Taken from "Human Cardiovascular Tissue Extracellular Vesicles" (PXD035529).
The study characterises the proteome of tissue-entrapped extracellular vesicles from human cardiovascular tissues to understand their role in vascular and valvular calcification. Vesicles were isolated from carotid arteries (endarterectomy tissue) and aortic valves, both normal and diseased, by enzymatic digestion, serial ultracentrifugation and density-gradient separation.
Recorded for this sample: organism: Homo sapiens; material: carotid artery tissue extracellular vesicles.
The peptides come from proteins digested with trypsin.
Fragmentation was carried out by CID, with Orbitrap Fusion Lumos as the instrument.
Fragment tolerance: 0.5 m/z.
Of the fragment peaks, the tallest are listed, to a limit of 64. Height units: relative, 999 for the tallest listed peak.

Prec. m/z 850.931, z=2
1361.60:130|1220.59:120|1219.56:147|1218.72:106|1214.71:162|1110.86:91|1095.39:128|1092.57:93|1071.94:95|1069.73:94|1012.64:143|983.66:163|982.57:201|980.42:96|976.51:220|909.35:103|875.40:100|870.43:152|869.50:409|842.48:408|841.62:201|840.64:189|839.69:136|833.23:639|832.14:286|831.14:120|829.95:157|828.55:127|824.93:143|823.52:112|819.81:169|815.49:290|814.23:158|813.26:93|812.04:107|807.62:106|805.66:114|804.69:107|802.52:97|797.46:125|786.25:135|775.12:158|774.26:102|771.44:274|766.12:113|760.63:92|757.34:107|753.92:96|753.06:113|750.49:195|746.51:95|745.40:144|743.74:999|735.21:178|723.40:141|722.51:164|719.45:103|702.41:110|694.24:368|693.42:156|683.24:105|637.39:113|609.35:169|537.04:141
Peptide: LM(+31.99)NTNLIFIM(+15.99)VESK, probability 35%
Measured neutral mass: 1699.847 Da
Peak annotations: {"y5": 609.35, "b6-17": 702.41, "b6": 719.45, "y6": 722.51, "b7-17": 815.49, "y7": 869.50, "y7 M+1": 870.43, "y8": 982.57, "b9": 1092.57}